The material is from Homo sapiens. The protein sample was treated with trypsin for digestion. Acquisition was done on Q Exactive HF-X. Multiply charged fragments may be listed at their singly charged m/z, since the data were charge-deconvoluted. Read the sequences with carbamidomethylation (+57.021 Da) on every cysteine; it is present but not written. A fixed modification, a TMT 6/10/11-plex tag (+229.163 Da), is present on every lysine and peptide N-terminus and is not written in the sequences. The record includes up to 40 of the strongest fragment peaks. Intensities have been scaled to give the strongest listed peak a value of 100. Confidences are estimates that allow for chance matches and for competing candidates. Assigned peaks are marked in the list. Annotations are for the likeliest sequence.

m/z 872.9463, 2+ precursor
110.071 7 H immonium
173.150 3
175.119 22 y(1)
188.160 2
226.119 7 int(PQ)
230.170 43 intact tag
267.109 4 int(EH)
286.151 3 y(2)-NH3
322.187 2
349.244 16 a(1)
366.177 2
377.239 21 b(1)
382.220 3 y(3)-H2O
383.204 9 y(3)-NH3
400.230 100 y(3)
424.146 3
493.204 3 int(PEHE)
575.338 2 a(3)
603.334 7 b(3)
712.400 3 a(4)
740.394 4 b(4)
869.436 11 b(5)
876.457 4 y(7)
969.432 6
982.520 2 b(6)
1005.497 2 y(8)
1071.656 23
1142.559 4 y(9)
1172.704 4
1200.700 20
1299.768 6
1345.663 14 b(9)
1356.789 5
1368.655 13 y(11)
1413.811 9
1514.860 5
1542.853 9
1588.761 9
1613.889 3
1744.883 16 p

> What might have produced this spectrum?
#1 FPEHELTFDPQR | 99%

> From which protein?
Hypoxia up-regulated protein 1 (HYOU1, Q9Y4L1), residues 120 to 131.

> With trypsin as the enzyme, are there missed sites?
It has none.